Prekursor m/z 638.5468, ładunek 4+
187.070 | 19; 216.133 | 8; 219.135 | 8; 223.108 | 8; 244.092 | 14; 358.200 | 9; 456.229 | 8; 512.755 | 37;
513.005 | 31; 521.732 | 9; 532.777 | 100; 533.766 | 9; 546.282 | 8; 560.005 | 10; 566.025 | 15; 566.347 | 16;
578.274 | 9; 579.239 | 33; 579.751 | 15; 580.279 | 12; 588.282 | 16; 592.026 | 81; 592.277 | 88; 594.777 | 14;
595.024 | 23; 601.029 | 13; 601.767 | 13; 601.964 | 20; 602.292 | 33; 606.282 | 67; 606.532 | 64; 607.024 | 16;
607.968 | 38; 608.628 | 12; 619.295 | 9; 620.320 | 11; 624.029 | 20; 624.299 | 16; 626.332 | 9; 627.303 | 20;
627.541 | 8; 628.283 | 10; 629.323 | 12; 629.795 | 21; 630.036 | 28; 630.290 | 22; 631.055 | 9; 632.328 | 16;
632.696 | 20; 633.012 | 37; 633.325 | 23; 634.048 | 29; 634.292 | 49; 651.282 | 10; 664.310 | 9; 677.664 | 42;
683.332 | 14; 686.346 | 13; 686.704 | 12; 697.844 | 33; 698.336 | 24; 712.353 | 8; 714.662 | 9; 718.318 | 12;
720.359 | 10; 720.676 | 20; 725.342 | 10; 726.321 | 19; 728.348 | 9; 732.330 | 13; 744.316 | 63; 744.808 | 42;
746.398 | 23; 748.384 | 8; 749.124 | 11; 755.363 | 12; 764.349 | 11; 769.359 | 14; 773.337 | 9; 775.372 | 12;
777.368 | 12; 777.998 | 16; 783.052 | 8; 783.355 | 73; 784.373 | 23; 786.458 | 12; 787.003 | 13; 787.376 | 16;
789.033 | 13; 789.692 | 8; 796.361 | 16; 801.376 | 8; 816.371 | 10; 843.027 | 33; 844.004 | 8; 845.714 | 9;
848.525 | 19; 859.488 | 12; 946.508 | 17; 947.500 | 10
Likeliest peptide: GEGMEPERRDSQDGSSYRRPLE (high)
Modifications: none
Calculated mass: 2550.1517 Da
Precursor mass error: +2.5 ppm
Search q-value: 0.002
Precursor neutral mass: 2550.158 Da
Stretches of unproven order: G1-E2, M4-E5, P6-E7, S11-D13, G14-R19, L21-E22
Fragment assignments:
b2	187.070
b3	244.092
y3	358.200
b9²⁺	521.732
y9²⁺	532.777
y20⁴⁺	592.026
y20⁴⁺ iso1	592.277
y15³⁺	607.968
parent-H2O⁴⁺	634.048
parent-NH3⁴⁺	634.292
y17³⁺	683.332
y12²⁺	697.844
b13²⁺	744.316
y13²⁺	755.363
b20³⁺	764.349
y20³⁺	789.033

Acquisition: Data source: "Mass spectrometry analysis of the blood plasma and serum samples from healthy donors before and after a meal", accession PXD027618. The sample analysed here came from Homo sapiens. Recorded for this sample: material: blood serum; clinical group: healthy; extract: endogenous peptides (below 10 kDa ultrafiltrate, C18 desalted). Measurement was carried out with no protease digestion. The instrument was Q Exactive HF.